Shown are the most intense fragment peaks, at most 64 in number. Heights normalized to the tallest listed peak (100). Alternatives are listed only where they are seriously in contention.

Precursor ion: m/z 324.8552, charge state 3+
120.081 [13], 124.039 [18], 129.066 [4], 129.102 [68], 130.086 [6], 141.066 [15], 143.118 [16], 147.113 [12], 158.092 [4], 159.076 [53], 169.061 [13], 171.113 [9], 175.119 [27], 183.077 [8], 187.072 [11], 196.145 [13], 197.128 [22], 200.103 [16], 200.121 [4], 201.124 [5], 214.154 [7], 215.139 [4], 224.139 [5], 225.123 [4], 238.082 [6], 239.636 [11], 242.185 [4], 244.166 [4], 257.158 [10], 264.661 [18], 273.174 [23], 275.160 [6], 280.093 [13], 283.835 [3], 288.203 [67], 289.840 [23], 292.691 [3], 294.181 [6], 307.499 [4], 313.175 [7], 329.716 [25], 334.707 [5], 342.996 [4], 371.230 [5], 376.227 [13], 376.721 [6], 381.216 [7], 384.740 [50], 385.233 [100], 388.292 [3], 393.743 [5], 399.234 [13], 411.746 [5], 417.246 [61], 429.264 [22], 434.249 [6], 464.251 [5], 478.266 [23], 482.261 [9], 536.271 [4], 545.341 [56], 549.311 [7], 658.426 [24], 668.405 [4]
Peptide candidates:
1. DAQLKELR [50%]
2. DAQIKELR [50%]
Mass alone cannot separate the I and L versions.
Measured neutral mass: 971.544 Da
Annotated peaks, taking the likeliest candidate: {"y1-NH3": 158.092, "a2": 159.076, "b2-H2O": 169.061, "y1": 175.119, "b2": 187.072, "internal-AQ": 200.103, "y3-H2O++": 200.121, "internal-LK": 242.185, "y4-NH3++": 264.661, "y4++": 273.174, "y2": 288.203, "y5++": 329.716, "internal-LKE": 371.230, "y6-H2O++": 384.740, "y6-NH3++": 385.233, "y6++": 393.743, "y3-H2O": 399.234, "y3": 417.246, "y7++": 429.264, "y4": 545.341, "y5": 658.426}

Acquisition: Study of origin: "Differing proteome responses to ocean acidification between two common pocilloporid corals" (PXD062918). The sample was taken from Stylophora pistillata. Sample conditions: material: whole body tissue; treatment: seawater pCO2 ~940 ppm; time: 62 days; medium: seawater at 28 C; method: Q Exactive HF, label-free. Proteins were cut into peptides with trypsin. Tandem mass spectra were obtained by HCD.